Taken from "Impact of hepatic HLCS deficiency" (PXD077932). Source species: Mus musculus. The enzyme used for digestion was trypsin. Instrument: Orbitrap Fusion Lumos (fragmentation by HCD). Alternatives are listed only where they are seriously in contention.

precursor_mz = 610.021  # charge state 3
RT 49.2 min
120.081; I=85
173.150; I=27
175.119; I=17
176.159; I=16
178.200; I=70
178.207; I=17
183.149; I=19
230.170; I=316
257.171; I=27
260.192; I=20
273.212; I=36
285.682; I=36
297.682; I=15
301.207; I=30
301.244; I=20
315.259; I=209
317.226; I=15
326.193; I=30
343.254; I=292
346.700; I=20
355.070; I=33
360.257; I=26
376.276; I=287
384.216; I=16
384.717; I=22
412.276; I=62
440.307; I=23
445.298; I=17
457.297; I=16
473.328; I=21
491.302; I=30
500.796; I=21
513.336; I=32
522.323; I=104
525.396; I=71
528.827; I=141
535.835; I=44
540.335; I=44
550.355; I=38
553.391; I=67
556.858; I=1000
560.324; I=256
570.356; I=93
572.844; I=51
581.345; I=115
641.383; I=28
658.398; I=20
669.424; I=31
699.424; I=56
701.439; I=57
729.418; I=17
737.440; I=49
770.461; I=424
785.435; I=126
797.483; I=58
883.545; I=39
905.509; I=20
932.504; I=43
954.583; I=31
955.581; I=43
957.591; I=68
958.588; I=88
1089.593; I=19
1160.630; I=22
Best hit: [TMT6plex]-APAATSGFVGAVGHK[TMT6plex] (high, 99%)
Modified residues: a TMT 6/10/11-plex tag on the N-terminus and a TMT 6/10/11-plex tag on K15
Formula: C77[13C]8H136N20[15N]2O22
Intensity explained: 25%
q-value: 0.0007
Taxon: Mus musculus
Cleavage: one end was not made by the enzyme
Order not fixed by the main ion series: P2-A4, S6-G7, G10-A11
Ions assigned: imm. F 120.08 | intact tag 230.17 | y2^2+ 257.17 | a1 273.21 | y3^2+ 285.68 | b1 301.21 | y1 376.28 | y2 513.34 | b4 540.34 | y3 570.36 | b5 641.38 | y4 669.42 | b7 785.44 | y6 797.48 | b8 932.50